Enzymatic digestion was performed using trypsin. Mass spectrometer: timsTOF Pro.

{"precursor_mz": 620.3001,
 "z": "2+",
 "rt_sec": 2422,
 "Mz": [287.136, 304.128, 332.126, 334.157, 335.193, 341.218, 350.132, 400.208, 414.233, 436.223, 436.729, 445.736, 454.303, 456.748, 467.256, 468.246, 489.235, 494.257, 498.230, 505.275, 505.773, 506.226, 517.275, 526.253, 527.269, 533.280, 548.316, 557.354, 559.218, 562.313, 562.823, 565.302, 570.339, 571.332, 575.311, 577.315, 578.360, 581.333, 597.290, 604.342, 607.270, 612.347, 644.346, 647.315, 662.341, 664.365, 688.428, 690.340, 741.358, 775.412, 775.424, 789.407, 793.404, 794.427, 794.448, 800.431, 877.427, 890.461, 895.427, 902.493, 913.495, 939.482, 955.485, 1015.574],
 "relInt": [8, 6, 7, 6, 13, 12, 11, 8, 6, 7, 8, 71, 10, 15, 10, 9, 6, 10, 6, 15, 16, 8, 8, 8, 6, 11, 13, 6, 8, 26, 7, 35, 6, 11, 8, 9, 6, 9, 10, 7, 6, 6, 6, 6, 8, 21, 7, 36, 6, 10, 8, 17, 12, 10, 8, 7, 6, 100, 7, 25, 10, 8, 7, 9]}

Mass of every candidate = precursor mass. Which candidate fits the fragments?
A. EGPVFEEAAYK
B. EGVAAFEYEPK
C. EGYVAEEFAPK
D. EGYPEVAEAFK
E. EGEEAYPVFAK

Choose D, EGYPEVAEAFK. b and y ion matches: 1 for A, 1 for B, 4 for C, 8 for D and 1 for E.

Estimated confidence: 99%
Annotated peaks: y4 = 494.257 | y5 = 565.302 | y6 = 664.365 | y7 = 793.404 | y8 = 890.461 | y8^2 = 445.736 | y9^2 = 527.269 | b3 = 350.132 | y7-H2O = 775.412 | y8-H2O^2 = 436.729 | b3-H2O = 332.126 | int. YPEV = 489.235 | int. PEVAE = 526.253 | int. PEVAEA = 597.290